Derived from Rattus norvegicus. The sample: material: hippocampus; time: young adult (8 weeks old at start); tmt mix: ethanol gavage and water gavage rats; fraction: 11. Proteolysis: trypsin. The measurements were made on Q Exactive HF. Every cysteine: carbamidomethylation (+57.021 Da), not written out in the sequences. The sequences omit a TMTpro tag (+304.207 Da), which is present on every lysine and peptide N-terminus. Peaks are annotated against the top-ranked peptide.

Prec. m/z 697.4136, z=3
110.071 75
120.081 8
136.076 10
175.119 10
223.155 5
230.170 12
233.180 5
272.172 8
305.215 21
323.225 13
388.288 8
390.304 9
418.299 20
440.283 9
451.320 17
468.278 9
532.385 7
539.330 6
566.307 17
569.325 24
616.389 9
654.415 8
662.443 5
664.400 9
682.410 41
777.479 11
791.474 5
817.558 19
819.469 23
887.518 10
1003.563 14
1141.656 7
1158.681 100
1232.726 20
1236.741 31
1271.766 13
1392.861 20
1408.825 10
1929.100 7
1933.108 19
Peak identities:
y1 +R	175.119
y2 +P	272.172
y4 +LK	817.558
y7 +PED	1158.681
y8 +I	1271.766
y9 +H	1408.825
b1 +Y	468.278
b2 +T	569.325
b3 +I	682.410
b4 +H	819.469
y7-NH3	1141.656
b3-H2O	664.400
a1	440.283
a3	654.415
a4	791.474
int. PEDLK	887.518
imm(H)	110.071
imm(Y)	136.076
intact tag	305.215
Possible peptides:
#1 YTIHIPEDLKPR, 99%
Calculated mass: 2089.2181 Da; Precursor error: +0.4 ppm; Share of listed intensity explained: 61%; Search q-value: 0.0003; From protein: Aconitase 1 (Aco1, A0A8I5ZLC2); Order not fixed by the main ion series: P6-D8, L9-K10